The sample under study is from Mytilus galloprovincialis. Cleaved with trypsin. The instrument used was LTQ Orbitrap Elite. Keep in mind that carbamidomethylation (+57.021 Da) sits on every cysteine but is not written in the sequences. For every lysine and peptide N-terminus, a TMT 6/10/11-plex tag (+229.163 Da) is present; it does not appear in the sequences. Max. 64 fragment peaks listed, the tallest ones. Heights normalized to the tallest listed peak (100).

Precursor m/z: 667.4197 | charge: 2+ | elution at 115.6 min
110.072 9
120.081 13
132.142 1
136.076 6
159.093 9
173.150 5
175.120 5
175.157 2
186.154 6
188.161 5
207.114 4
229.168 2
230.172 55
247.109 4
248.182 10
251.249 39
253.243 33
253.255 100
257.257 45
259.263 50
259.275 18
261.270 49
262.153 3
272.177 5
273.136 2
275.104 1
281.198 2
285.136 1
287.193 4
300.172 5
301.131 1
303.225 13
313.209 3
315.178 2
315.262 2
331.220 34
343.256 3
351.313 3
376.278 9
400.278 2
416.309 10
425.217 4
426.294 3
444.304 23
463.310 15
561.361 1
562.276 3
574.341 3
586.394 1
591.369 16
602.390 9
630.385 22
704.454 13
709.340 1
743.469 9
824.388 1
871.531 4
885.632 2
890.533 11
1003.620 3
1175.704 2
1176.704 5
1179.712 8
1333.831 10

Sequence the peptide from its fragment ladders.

Precursor record: m/z 667.4197 | charge 2+ | neutral mass 1332.825 Da.

y ladder (C-terminus first), start = water + proton (19.018):
y1 376.278: +357.260 = K(+229.16)
y2 463.310: +87.032 = S
y3 591.369: +128.059 = Q
y4 704.454: +113.085 = L/I
y5 890.533: +186.079 = W
y6 1003.620: +113.087 = L/I
Intact peptide (MH+) less the final y ion: 330.21 = T with the terminal +229.16

Here is the b series, read from the N-terminus and starting from a proton (1.007):
b1 331.220: +330.213 = T with the terminal +229.16
b2 444.304: +113.084 = L/I
b3 630.385: +186.081 = W
b4 743.469: +113.084 = L/I
b5 871.531: +128.062 = Q
Step from the final b ion to the whole peptide (MH+ - H2O): 444.29 = maybe K(+229.16) + S; order not shown

The peptide comes out as TIWIQSK, calculated mass 1332.817 Da. The steps do not tell L from I, so the letters chosen there are not shown by the ladders.

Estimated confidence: high
Labelled peaks:
W immonium: 159.093
whole tag: 230.172
a1+: 303.225
b1+: 331.220
y1+: 376.278
a2+: 416.309
b2-H2O+: 426.294
b2+: 444.304
y2+: 463.310
y3-NH3+: 574.341
y3+: 591.369
a3+: 602.390
b3+: 630.385
y4+: 704.454
b4+: 743.469
b5+: 871.531
y5+: 890.533
y6+: 1003.620
prec+: 1333.831